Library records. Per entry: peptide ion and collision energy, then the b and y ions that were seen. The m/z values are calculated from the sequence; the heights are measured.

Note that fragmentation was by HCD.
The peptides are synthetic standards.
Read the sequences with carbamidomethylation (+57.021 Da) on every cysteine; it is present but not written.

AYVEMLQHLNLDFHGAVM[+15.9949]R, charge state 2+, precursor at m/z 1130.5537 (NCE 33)
175.119|19 = y(1)
235.108|74 = b(2)
334.176|56 = b(3)
463.219|100 = b(4)
549.281|37 = y(5)
594.259|89 = b(5)
707.343|52 = b(6)
713.356|15 = y(12)^2
833.409|70 = y(7)
833.928|22 = y(14)^2
835.402|11 = b(7)
899.448|22 = y(15)^2
948.436|19 = y(8)
972.461|74 = b(8)
1061.520|15 = y(9)
1085.545|59 = b(9)
1175.563|48 = y(10)
1199.588|15 = b(10)
1288.647|41 = y(11)
1425.706|59 = y(12)
1427.699|22 = b(12)

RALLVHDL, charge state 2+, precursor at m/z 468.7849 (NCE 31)
132.102|5 = y(1)
247.129|5 = y(2)
341.230|4 = b(3)
345.724|28 = b(6)^2
384.188|16 = y(3)
403.238|45 = b(7)^2
454.314|24 = b(4)
483.256|2 = y(4)
553.382|100 = b(5)
690.441|7 = b(6)

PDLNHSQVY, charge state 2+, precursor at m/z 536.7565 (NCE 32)
182.081|100 = y(1)
213.087|45 = b(2)
281.150|25 = y(2)
289.140|15 = b(5)^2
326.171|6 = b(3)
332.656|27 = b(6)^2
374.175|12 = y(6)^2
396.685|97 = b(7)^2
409.208|1 = y(3)
440.214|16 = b(4)
446.220|10 = b(8)^2
577.273|27 = b(5)
633.299|6 = y(5)
664.305|31 = b(6)
747.342|7 = y(6)
792.363|59 = b(7)
860.426|5 = y(7)
891.432|13 = b(8)
975.453|9 = y(8)

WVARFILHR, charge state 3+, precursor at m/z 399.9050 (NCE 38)
156.593|3 = y(2)^2
175.119|100 = y(1)
213.135|10 = y(3)^2
286.155|1 = b(2)
312.178|35 = y(2)
343.211|2 = y(5)^2
421.261|5 = y(6)^2
425.262|38 = y(3)
456.780|36 = y(7)^2
506.314|74 = y(8)^2
513.293|4 = b(4)
538.346|19 = y(4)
660.362|3 = b(5)
685.414|34 = y(5)

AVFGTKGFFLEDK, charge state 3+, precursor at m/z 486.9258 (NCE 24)
147.113|2 = y(1)
171.113|13 = b(2)
262.140|4 = y(2)
391.182|1 = y(3)
492.263|2 = y(8)^2
504.266|2 = y(4)
542.787|2 = y(9)^2
571.298|16 = y(10)^2
644.832|100 = y(11)^2
651.335|1 = y(5)
694.366|2 = y(12)^2
855.425|5 = y(7)